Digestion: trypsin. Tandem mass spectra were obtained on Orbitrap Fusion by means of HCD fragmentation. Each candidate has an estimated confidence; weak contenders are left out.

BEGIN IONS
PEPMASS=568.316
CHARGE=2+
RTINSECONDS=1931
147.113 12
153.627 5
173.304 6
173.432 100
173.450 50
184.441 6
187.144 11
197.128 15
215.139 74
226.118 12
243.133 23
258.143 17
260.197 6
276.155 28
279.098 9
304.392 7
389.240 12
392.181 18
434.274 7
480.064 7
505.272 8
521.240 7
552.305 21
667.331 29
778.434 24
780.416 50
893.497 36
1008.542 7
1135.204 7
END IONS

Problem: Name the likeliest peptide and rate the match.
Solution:
- EIILDYIEK | very high

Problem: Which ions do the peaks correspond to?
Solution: y1 at 147.113, a2 at 215.139, b2 at 243.133, y2-H2O at 258.143, y2 at 276.155, int(DY) at 279.098, y3 at 389.240, int(LDY) at 392.181, y4 at 552.305, y5 at 667.331, y6 at 780.416, y7 at 893.497

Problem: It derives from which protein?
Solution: Peptidase, M16 family (CD630_26600, Q182Z3), residues 338 to 346.